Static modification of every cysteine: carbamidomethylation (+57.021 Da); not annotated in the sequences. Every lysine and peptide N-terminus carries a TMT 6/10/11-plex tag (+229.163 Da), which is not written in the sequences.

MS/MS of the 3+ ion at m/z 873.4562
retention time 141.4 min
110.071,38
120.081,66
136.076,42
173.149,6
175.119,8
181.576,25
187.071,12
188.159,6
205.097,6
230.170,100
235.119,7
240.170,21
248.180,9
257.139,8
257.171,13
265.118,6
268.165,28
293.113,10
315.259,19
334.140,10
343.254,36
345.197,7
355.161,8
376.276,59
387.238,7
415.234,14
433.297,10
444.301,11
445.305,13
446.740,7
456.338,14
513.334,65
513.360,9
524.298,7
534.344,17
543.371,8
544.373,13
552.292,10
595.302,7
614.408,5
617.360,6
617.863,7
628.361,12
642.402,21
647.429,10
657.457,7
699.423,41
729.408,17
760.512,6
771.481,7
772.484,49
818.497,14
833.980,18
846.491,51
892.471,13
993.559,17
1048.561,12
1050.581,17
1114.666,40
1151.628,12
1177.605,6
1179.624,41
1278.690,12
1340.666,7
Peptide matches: {"ILGEGFFGEVYEGVYTN[Deamidated]HK": "99%"}
PTMs: deamidation on N17; Elemental formula: C117[13C]8H182N24[15N]2O35; Theoretical neutral mass: 2617.3470 Da; Intensity explained: 67%; Bonds covered: 17 of 18; Observed mass: 2617.347 Da; Order taken from the database: G13-V14
What each peak is: y_1 at 376.276, y_2 at 513.334, y_2++ at 257.171, y_3 at 628.361, y_4 at 729.408, y_5 at 892.471, y_5++ at 446.740, y_7 at 1048.561, y_8 at 1177.605, y_9 at 1340.666, b_1 at 343.254, b_2 at 456.338, b_3 at 513.360, b_4 at 642.402, b_5 at 699.423, b_6 at 846.491, b_7 at 993.559, b_8 at 1050.581, b_9 at 1179.624, b_10 at 1278.690, a_1 at 315.259, a_4 at 614.408, a_6 at 818.497, a_9 at 1151.628, internal-GE at 187.071, internal-GF at 205.097, internal-YT at 265.118, internal-YE at 293.113, internal-EGF at 334.140, imm. H at 110.071, imm. F at 120.081, imm. Y at 136.076, cleaved tag at 230.170

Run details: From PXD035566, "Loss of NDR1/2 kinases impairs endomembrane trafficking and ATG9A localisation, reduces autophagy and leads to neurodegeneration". Sample source (organism): Mus musculus. Conditions of this sample: strain: C57BL/6J background; material: hippocampus; time: postnatal day 20; extract: total proteome (phospho-enrichment flow-through), high-pH reversed-phase fraction; tmt mix: 5 control and 5 Ndr1/2 double knockout hippocampi; fraction: high-pH fraction 4. Digestion of the proteins employed trypsin. Instrument used: Orbitrap Eclipse. Fragmentation used: HCD.